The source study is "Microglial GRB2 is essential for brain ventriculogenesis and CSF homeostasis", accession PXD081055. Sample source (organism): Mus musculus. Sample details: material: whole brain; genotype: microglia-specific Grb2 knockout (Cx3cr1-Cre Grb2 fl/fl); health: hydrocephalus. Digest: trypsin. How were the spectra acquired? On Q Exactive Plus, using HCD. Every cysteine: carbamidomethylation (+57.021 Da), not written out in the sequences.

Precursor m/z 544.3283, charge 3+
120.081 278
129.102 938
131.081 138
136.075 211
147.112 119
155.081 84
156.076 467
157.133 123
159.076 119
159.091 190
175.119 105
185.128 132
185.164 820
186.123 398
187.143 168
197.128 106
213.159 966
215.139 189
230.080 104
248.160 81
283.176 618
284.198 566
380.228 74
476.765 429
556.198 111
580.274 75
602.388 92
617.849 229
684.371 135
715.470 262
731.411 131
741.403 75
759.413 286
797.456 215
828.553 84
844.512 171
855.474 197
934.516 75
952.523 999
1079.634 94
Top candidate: VLALPGKPPFLTQLH
Confidence: 90%
PTMs: none
Elemental formula: C79H127N19O18
Calculated mass: 1629.9606 Da
Precursor mass error: +1.5 ppm
Backbone bonds with an ion: 6 of 14
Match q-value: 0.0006
Taxon: Mus musculus
Observed mass: 1629.963 Da
Cleavage: one end was not made by the enzyme
Order not shown by the fragments: V1-L2, P5-K7, P9-L14
Identified fragments:
120.081 278 immonium F
129.102 938 none
131.081 138 none
136.075 211 none
147.112 119 none
155.081 84 int. PG
156.076 467 y1
157.133 123 int. LA-28
159.076 119 none
159.091 190 none
175.119 105 none
185.128 132 int. LA
185.164 820 a2
186.123 398 int. GK
187.143 168 int. LT-28
197.128 106 int. LT-18
213.159 966 b2
215.139 189 int. LT
230.080 104 none
248.160 81 none
283.176 618 int. PGK
284.198 566 b3
380.228 74 int. PGKP
476.765 429 y8^2
556.198 111 none
580.274 75 none
602.388 92 none
617.849 229 y11^2
684.371 135 int. PPFLTQ
715.470 262 none
731.411 131 none
741.403 75 none
759.413 286 none
797.456 215 none
828.553 84 none
844.512 171 none
855.474 197 y7
934.516 75 y8-18
952.523 999 y8
1079.634 94 none